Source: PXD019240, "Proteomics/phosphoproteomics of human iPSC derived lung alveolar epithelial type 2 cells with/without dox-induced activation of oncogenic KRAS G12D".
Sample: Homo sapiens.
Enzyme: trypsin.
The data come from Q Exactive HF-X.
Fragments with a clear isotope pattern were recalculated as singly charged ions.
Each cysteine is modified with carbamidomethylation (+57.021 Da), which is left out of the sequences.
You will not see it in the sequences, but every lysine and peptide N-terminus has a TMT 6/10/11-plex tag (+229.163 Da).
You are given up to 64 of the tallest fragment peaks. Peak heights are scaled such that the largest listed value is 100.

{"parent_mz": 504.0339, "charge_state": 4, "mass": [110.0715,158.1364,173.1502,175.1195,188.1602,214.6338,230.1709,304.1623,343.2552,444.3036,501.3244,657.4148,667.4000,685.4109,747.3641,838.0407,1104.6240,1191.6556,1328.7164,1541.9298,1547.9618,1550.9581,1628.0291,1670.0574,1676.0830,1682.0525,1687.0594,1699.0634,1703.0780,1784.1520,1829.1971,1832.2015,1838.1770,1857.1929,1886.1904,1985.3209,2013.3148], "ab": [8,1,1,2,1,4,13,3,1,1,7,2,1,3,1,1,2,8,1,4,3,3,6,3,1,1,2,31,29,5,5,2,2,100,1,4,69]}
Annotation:
* 175.12 = y1 +R
* 304.16 = y2 +E
* 747.36 = y7
* 1104.62 = y8 +K
* 1191.66 = y9 +S
* 1328.72 = y10 +H
* 343.26 = b1 +L
* 444.30 = b2 +T
* 501.32 = b3 +G
* 685.41 = b5 +PS
* 667.40 = b5-H2O
* 657.41 = a5
* 110.07 = immonium H
* 230.17 = cleaved tag
Peptide matches:
#1 LTGPSHSKGSLGEER, very likely, 90%
Chemical formula: C80[13C]8H147N23[15N]2O28 | Error: +0.4 ppm | Share of listed intensity explained: 16% | Protein match: Protein polybromo-1 (PBRM1, Q86U86) | Residues: 310-324 | Organism: Homo sapiens | Stretches of unproven order: P4-S5, G9-E13